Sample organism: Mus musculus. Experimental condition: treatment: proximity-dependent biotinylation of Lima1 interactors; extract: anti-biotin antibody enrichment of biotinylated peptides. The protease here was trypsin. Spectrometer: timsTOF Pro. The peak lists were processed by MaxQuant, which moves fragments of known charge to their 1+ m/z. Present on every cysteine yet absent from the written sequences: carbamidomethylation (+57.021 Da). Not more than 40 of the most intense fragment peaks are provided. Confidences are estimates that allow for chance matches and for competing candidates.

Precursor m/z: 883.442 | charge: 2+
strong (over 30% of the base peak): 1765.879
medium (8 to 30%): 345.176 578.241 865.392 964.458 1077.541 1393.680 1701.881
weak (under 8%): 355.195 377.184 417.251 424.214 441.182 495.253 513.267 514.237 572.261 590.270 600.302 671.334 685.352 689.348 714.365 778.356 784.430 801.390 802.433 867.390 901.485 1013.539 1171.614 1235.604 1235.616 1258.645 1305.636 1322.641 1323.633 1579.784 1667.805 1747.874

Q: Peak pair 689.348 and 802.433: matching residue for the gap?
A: The gap equals 113.085 and corresponds to leucine or isoleucine (L/I), which has a residue mass of 113.084.

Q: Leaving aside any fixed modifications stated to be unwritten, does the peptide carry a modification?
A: Yes. Modification entry: oxidation on M15 and oxidation on M16.

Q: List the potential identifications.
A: VSSVASSALVSSLHM[Oxidation]M[Oxidation]K
Probability: 99%

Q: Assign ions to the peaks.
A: y3 441.18, y4 578.24, y6 778.36, y7 865.39, y8 964.46, y9 1077.54, y11 1235.62, y12 1322.64, y13 1393.68, y15 1579.78, b8 689.35, b9 802.43, b10 901.49, y3-64 377.18, y6-64 714.37, y9-64 1013.54, y11-64 1171.61, y12-64 1258.65, y12-17 1305.64, b4-18 355.20, b6-18 513.27, b7-18 600.30, b8-18 671.33, b9-18 784.43, b16-18^2 801.39, parent 1765.88, int SSVA 345.18

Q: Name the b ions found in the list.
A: b8, b9 and b10.

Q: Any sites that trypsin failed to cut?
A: Count: 0.